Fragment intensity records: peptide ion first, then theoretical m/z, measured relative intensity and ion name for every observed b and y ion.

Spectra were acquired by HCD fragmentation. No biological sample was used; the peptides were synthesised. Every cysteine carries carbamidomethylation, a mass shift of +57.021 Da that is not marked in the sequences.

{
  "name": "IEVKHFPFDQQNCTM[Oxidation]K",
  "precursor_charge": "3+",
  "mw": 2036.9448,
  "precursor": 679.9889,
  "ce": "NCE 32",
  "productMz": [147.113,243.134,294.148,342.202,377.716,395.196,399.168,426.242,470.297,499.777,555.227,557.290,607.356,621.319,642.771,669.269,685.349,716.305,742.370,754.425,784.835,797.328,848.882,898.416,925.387,962.938,998.546,1040.414,1113.573,1187.482,1241.631,1284.535,1431.603],
  "height": [28,100,23,10,5,18,2,6,3,12,17,38,9,14,20,35,9,22,6,51,9,21,6,14,15,7,8,20,11,8,4,16,3],
  "label": ["y1","b2","y2","b3","b6++","y3","y6++","b7++","b4","b8++","y4","b9++","b5","b10++","y10++","y5","b11++","y11++","b12++","b6","y12++","y6","y13++","y14++","y7","y15++","b8","y8","b9","y9","b10","y10","y11"]
}

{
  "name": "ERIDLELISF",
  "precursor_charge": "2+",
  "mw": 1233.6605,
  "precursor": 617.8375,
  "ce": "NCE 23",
  "productMz": [166.086,253.118,286.151,366.202,378.698,399.235,435.240,479.286,491.782,514.262,535.298,608.329,627.346,756.389,869.473,982.557,1069.589],
  "height": [19,95,1,7,1,1,20,2,24,1,34,1,2,16,60,100,15],
  "label": ["y1","y2","b2","y3","b6++","b3","b7++","y4","b8++","b4","b9++","y5","b5","b6","b7","b8","b9"]
}

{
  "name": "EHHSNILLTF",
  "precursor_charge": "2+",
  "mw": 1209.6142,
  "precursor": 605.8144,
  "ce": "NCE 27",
  "productMz": [166.086,267.109,267.134,303.125,359.667,380.218,404.168,416.209,472.751,491.200,493.302,523.275,605.243,718.327,831.411,944.495,1045.542],
  "height": [35,7,100,1,18,7,8,40,46,3,1,22,9,45,60,44,4],
  "label": ["y1","b2","y2","b5++","b6++","y3","b3","b7++","b8++","b4","y4","b9++","b5","b6","b7","b8","b9"]
}

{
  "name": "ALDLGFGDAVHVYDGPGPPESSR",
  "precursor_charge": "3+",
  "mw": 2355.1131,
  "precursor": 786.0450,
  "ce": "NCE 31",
  "productMz": [175.119,185.128,262.151,300.155,336.669,349.183,413.239,413.706,442.217,470.261,478.226,575.278,617.329,672.331,699.326,729.353,748.860,784.379,826.405,841.892,842.902,870.403,883.427,943.937,959.483,972.448,998.454,1004.476,1028.990,1086.503,1161.517,1260.585,1397.644,1496.713],
  "height": [7,41,1,100,9,6,6,4,2,8,1,7,3,15,23,7,11,10,11,4,2,24,46,20,2,64,12,3,18,26,29,12,13,3],
  "label": ["y1","b2","y2","b3","y6++","y3","b4","y8++","y9++","b5","y4","y5","b6","y6","y13++","y7","y14++","y15++","y8","y16++","b17++","y17++","y9","y18++","b10","y19++","y10","b20++","y20++","y21++","y11","y12","y13","y14"]
}

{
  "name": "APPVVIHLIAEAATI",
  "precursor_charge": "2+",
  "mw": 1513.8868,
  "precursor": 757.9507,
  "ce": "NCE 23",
  "productMz": [132.102,169.097,233.150,304.187,570.842,575.304,606.361,641.880,688.388,692.403,722.432,827.514,940.598,1011.635,1140.678,1211.715,1282.752,1346.804],
  "height": [13,20,73,20,34,25,89,100,16,77,12,29,47,16,27,25,45,18],
  "label": ["y1","b2","y2","y3","b11++","y6","b12++","b13++","y7","b14++","y14++","b8","b9","b10","b11","b12","b13","y13"]
}

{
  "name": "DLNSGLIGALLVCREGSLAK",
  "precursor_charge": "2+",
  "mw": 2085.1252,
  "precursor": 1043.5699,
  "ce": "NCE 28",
  "productMz": [147.113,218.150,331.234,430.193,475.287,487.215,600.299,713.383,743.924,770.404,800.466,841.441,872.493,920.462,929.514,954.525,970.517,986.056,1019.530,1132.614,1245.698,1316.735,1373.757,1486.841],
  "height": [10,10,7,8,9,9,48,7,24,8,9,22,26,37,45,23,7,62,41,33,38,12,100,42],
  "label": ["y1","y2","y3","b4","y5","b5","b6","b7","y14++","b8","y15++","b9","y17++","y8","y18++","b10","b19++","y19++","y9","y10","y11","y12","y13","y14"]
}

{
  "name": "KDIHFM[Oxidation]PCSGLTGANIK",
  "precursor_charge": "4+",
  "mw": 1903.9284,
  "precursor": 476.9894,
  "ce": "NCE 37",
  "productMz": [147.113,247.640,260.197,302.177,321.174,357.213,374.240,394.692,443.218,445.277,494.272,502.298,523.233,549.254,566.749,595.260,603.346,641.341,716.430,773.452,788.376,885.429,1189.513],
  "height": [27,3,23,12,11,16,23,54,15,23,33,100,12,2,3,9,88,15,5,2,30,2,2],
  "label": ["y1","b4++","y2","y6++","b5++","b3","y3","b6++","b7++","y4","b4","y5","b8++","b15+++","b9++","b10++","y6","b5","y7","y8","b6","b7","b10"]
}

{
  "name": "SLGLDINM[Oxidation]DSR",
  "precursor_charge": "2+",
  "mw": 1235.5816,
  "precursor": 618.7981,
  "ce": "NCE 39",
  "productMz": [175.119,201.123,258.145,262.151,319.632,371.229,377.178,433.687,486.256,524.213,638.256,751.340,866.367,979.451,1036.473],
  "height": [14,78,57,100,1,4,11,1,3,6,26,16,23,3,15],
  "label": ["y1","b2","b3","y2","y5++","b4","y3","y7++","b5","y4","y5","y6","y7","y8","y9"]
}